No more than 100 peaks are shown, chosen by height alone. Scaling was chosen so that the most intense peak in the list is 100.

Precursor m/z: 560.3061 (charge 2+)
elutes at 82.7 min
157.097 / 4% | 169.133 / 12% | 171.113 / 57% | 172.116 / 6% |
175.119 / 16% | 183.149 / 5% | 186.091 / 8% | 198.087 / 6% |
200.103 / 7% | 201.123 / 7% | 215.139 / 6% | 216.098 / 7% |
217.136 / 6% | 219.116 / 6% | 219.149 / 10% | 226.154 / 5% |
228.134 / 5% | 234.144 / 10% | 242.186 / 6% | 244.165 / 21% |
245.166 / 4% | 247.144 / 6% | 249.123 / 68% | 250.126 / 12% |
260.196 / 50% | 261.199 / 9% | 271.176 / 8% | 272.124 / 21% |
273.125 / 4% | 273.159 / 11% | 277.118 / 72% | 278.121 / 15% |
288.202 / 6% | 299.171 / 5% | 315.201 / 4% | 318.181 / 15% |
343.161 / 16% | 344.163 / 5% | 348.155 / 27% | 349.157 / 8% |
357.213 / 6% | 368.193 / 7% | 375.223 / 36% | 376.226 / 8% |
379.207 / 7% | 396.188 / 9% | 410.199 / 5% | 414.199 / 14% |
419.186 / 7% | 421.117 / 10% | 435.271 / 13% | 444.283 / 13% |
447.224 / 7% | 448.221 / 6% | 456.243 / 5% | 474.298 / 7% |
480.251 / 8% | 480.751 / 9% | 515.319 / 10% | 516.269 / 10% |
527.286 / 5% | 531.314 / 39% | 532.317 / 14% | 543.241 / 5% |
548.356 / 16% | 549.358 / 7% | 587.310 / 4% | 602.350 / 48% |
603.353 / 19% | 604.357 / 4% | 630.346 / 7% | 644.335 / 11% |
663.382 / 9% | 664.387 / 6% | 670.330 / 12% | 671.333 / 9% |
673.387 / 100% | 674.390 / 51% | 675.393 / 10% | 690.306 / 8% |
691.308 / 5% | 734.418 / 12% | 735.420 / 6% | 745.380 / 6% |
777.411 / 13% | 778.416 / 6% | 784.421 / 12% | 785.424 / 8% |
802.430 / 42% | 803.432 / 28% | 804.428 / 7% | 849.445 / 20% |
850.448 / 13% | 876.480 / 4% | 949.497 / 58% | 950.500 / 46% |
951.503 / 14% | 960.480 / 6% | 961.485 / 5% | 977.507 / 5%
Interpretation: AVFEAAGVDLK
Posterior probability: 99%
Next best: none
Modifications: none; Elemental formula: C51H82N12O16; Calculated monoisotopic mass: 1118.5972 Da; Error: +0.4 ppm; Cleavages seen: 7 of 10; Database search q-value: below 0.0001; Source protein: 3-mercaptopyruvate sulfurtransferase (SPO3719, Q5LM45); Residues whose order the peaks leave open: A1-V2, G7-V8, L10-K11
Peak labels:
171.11: b2
172.12: b2 isotope
200.10: internal AAG
228.13: internal AGV
242.19: y2-H2O
260.20: y2
261.20: y2 isotope
272.12: internal EAA
273.13: internal EAA isotope
299.17: internal AAGV
318.18: b3
343.16: internal AGVD
344.16: internal AGVD isotope
348.16: internal FEA
349.16: internal FEA isotope
357.21: y3-H2O
375.22: y3
376.23: y3 isotope
447.22: b4
516.27: y10-NH3(2+)
531.31: y5
532.32: y5 isotope
602.35: y6
603.35: y6 isotope
604.36: y6 2nd isotope
673.39: y7
674.39: y7 isotope
675.39: y7 2nd isotope
745.38: b8
784.42: y8-H2O
785.42: y8-H2O isotope
802.43: y8
803.43: y8 isotope
804.43: y8 2nd isotope
949.50: y9
950.50: y9 isotope
951.50: y9 2nd isotope
Looks chimeric with: SGSQAGVSQVFDAPISK, 3+, precursor 559.95. Ions: y2 234.14, y4 444.28, y5 515.32, y6 630.35, y7 777.41, y8 876.48

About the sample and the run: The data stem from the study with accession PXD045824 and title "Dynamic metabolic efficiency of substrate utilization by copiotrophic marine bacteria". Species in the dataset: Alteromonas macleodii and Ruegeria pomeroyi DSS-3. The sample: strain: DSS-3; material: cells; medium: acetate. The digesting enzyme was trypsin. Instrument for these spectra: Orbitrap Fusion.